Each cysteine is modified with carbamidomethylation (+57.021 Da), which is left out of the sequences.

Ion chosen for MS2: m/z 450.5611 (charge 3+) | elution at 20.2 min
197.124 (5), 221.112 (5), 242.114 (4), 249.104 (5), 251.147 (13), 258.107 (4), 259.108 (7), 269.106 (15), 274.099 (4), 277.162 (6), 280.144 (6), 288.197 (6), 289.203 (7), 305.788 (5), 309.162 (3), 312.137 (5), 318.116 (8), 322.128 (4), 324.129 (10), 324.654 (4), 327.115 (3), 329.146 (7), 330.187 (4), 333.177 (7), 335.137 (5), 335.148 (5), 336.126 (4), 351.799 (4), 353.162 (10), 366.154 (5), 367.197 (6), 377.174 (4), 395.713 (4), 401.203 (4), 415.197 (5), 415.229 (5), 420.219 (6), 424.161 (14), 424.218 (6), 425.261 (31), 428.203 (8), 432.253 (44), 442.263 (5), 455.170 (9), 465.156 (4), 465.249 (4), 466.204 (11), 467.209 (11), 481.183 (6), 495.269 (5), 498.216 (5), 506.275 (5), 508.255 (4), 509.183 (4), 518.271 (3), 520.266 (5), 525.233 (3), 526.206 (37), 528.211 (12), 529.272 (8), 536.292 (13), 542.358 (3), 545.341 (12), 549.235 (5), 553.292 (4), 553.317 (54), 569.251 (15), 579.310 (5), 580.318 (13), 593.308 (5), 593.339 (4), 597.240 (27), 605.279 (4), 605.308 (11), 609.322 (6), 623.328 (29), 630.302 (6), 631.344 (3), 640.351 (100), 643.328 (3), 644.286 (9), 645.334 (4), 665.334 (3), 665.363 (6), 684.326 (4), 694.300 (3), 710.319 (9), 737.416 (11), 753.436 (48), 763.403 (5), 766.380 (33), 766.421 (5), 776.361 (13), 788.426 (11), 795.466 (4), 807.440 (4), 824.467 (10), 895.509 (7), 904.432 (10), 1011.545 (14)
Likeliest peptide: MHADAALSQHLR (prob. 0.99)
Modifications: none
Elemental formula: C56H92N20O17S
Theoretical neutral mass: 1348.6670 Da
Precursor error: -4.1 ppm
Share of listed intensity explained: 43%
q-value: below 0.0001
Species: Caulobacter vibrioides
Measured neutral mass: 1348.661 Da
Cleavage: one end was not made by the enzyme
Fragment matches:
mz,ion
258.107,internal ADA
269.106,b(2)
277.162,y(4)++
324.129,internal HAD
329.146,internal ADAA
425.261,y(3)
455.170,b(4)
526.206,b(5)
536.292,y(4)-NH3
553.317,y(4)
569.251,a(6)
597.240,b(6)
623.328,y(5)-NH3
640.351,y(5)
753.436,y(6)
807.440,y(7)-NH3
824.467,y(7)
895.509,y(8)

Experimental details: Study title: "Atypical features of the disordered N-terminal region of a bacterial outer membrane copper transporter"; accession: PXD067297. Sample organism: Caulobacter vibrioides NA1000. Sample conditions: strain: NA1000; medium: PYE. enzyme=trypsin. Instrument used: timsTOF Pro.